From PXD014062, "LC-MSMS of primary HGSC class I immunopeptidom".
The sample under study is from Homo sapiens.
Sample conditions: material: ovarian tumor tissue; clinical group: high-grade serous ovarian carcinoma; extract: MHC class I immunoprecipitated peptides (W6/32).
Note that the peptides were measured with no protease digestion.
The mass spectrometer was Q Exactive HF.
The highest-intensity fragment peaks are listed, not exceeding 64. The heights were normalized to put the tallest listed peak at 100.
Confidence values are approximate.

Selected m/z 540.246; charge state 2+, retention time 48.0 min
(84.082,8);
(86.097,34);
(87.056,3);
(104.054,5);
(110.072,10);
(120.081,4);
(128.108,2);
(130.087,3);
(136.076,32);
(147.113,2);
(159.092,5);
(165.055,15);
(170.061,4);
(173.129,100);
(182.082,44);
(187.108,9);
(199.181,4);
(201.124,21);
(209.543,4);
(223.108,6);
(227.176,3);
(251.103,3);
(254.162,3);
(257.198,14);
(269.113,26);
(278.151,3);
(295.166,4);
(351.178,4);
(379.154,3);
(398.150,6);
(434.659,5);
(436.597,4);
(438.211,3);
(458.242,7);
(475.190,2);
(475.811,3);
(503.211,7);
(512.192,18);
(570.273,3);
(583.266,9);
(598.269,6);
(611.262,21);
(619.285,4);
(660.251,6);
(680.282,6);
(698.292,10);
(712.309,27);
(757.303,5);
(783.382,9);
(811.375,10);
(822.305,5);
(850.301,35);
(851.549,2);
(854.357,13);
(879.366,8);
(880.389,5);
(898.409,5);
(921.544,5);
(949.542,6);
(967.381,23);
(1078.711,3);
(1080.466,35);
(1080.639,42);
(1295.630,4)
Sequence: SIMEHNVSY
Probability correct: 99%
Lower-ranked matches: none
Modifications: none
Chemical formula: C46H70N12O16S
Share of listed intensity explained: 53%
Cleavages seen: 6 of 8
Species: Homo sapiens
Measured neutral mass: 1078.477 Da
Residues whose order the peaks leave open: S1-I2, M3-E4
What each peak is:
- y1, 182.082
- y2, 269.113
- y5, 619.285
- y7, 879.366
- b2, 201.124
- b5, 598.269
- b6, 712.309
- b7, 811.375
- b8, 898.409
- y2-18, 251.103
- a2, 173.129
- a5, 570.273
- a7, 783.382
- internal VS, 187.108
- internal HNV, 351.178
- internal MEH, 398.150
- internal HNVS, 438.211
- internal MEHN, 512.192
- imm(L/I), 86.097
- imm(N), 87.056
- imm(M), 104.054
- imm(H), 110.072
- imm(Y), 136.076